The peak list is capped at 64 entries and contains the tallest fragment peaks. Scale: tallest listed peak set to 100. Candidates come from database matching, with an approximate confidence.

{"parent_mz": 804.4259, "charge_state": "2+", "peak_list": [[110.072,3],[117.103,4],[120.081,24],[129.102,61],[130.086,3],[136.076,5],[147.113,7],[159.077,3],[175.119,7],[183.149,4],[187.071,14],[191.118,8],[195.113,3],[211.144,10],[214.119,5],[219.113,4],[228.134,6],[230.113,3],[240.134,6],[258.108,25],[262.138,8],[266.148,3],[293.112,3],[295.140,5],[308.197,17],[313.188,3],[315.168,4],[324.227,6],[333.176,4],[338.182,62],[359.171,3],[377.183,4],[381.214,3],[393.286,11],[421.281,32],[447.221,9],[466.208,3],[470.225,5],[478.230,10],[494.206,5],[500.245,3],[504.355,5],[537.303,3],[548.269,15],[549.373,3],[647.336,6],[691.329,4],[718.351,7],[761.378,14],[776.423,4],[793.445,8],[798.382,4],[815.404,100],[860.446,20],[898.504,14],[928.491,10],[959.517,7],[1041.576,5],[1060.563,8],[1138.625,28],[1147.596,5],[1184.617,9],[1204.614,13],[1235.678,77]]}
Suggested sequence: DEKPPLLPPAPDYR
Match confidence: almost certain
Theoretical neutral mass: 1606.8355 Da
Precursor mass error: +1.1 ppm
Backbone bonds with an ion: 8 of 13
Peaks accounted for:
y(7): 815.404
y(11): 1235.678
y(2): 338.182
PPLL internal: 421.281
y(10): 1138.625
PPL internal: 308.197
PPAPD internal: 478.230
y(8): 928.491
PL internal: 211.144
b(7): 793.445
y(1): 175.119
y(6): 718.351
PLL internal: 324.227
imm. Y: 136.076
y(9): 1041.576
b(4): 470.225
PL-CO internal: 183.149
y(7)-NH3: 798.382
b(7)-NH3: 776.423
PPA internal: 266.148
PP internal: 195.113

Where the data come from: The study covers Spodoptera frugiperda and Trichoplusia ni. Sample details: strain: Sf21; material: cells; extract: tryptic peptides, high pH reversed-phase prefractionated; method: MaxQuant Andromeda peak list, HCD FTMS. The protein sample was treated with trypsin for digestion. Where isotope peaks gave a fragment's charge, it was converted to its singly charged m/z.